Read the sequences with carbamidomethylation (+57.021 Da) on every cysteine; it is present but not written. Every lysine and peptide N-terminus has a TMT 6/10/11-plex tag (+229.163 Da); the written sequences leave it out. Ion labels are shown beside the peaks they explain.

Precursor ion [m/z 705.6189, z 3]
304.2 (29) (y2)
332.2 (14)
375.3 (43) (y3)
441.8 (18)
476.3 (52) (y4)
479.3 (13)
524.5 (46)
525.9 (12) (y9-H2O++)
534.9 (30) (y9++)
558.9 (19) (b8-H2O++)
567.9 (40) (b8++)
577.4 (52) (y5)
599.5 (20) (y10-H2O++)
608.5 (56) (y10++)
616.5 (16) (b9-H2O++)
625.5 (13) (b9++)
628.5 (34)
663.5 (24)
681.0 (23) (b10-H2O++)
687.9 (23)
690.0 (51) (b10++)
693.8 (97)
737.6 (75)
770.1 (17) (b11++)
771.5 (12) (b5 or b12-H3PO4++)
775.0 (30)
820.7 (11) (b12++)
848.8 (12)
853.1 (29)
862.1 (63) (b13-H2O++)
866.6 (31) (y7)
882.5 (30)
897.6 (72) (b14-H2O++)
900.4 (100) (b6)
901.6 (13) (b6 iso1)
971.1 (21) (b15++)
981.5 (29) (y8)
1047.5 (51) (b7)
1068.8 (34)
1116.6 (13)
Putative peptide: SS(+79.97)ADTEFSDECTTAER
Posterior probability: 60%
Also possible: S(+79.97)SADTEFSDECTTAER 25%; SSADT(+79.97)EFSDECTTAER 10%
The peaks do not settle the modification site.
Protein's organism: Homo sapiens; Observed mass: 2113.835 Da

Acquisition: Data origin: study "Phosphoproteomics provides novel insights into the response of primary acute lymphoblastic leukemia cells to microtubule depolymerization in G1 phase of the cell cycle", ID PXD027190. Organism: Homo sapiens. The study asks which protein expression and phosphorylation changes follow microtubule depolymerization by vincristine in G1-phase primary acute lymphoblastic leukemia cells. Elutriated G1 cells were treated with vehicle or vincristine for 12 h, with or without palbociclib pretreatment to block death induction, in biological triplicate and measured by TMT-multiplexed phosphoproteomics and total proteomics. Conditions of this sample: strain: ALL-5 primary acute lymphoblastic leukemia cells; material: cells (G1 phase, elutriated); health: acute lymphoblastic leukemia; medium: Iscove's Modified Dulbecco's Medium with supplements; extract: phosphopeptide enriched (TiO2 and Fe-NTA). Protein digestion was performed with trypsin. Spectra were acquired on Orbitrap Fusion Lumos. Fragment m/z values are accurate only to about 0.5.